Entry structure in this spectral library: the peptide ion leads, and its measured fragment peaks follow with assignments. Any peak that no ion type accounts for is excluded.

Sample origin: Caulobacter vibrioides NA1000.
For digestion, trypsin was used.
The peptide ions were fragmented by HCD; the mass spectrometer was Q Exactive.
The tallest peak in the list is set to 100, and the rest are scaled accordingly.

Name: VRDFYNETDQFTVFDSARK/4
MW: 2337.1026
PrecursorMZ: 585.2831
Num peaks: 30
217.081 7 internal TD
226.082 9 internal NE-H2O
239.150 8 b2-NH3
244.093 32 internal NE
256.176 8 b2
345.141 11 internal NET
362.194 12 y6^2
371.204 22 b3
411.728 8 y7^2
461.283 43 y4
462.250 10 y8^2
490.279 16 a4
492.209 7 internal TDQF
518.272 68 b4
535.785 21 y9^2
576.311 47 y5
590.809 9 y10-H2O^2
591.305 29 y10-NH3^2
599.814 14 y10^2
653.341 24 a5
657.328 28 y11^2
681.336 63 b5
707.852 26 y12^2
723.379 100 y6
763.367 7 y13-H2O^2
772.378 8 y13^2
795.380 55 b6
822.447 38 y7
923.495 52 y8
1070.564 27 y9
Assignment confidence: 99%

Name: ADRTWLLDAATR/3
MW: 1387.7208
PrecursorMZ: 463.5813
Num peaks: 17
158.092 5 y1-NH3
159.076 15 a2
159.091 6 immonium W
165.102 59 y3-H2O^2
175.118 35 y1
187.071 6 b2
276.162 9 y2
343.173 8 b3
347.203 22 y3
418.239 77 y4
444.218 7 b4
533.264 100 y5
602.299 22 a5
630.295 38 b5
646.350 32 y6
715.387 24 a6
743.383 62 b6
Assignment confidence: 99%